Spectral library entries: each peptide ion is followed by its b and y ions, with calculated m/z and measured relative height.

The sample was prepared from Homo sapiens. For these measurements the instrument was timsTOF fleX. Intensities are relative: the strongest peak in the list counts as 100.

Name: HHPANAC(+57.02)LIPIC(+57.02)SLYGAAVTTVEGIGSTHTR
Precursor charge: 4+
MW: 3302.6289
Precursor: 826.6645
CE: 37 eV
    (736.350,83) (b13++)
    (828.432,58) (y8)
    (901.410,54) (b8)
    (916.979,97) (y18++)
    (957.475,54) (y9)
    (1014.494,46) (b9)
    (1023.506,36) (b19++)
    (1040.510,100) (y20++)
    (1056.543,35) (y10)
    (1145.578,18) (y22++)
    (1258.662,36) (y24++)

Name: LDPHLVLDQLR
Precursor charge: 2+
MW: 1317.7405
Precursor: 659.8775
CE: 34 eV
    (743.441,14) (y6)
    (788.466,80) (b7)
    (856.525,100) (y7)
    (993.584,17) (y8)
    (1090.637,15) (y9)

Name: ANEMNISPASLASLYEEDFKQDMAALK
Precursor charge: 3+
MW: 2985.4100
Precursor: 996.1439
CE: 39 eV
    (894.430,73) (y15++)
    (1030.006,16) (y18++)
    (1114.051,56) (y20++)
    (1157.567,100) (y21++)
    (1214.109,75) (y22++)

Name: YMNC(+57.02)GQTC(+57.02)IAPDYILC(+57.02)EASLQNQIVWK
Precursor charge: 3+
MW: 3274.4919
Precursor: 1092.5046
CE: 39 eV
    (915.505,62) (y7)
    (1015.343,26) (b8)
    (1028.589,38) (y8)
    (1039.025,64) (y17++)
    (1074.543,100) (y18++)
    (1115.621,26) (y9)
    (1128.427,39) (b9)
    (1199.464,29) (b10)

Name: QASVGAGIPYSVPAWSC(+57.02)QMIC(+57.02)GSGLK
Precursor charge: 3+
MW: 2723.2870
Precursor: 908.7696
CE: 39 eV
    (847.397,54) (y15++)
    (865.427,29) (y8)
    (944.484,9) (b10)
    (993.486,42) (y9)
    (1020.971,100) (y18++)
    (1031.516,26) (b11)
    (1077.513,32) (y19++)
    (1106.023,57) (y20++)
    (1130.584,19) (b12)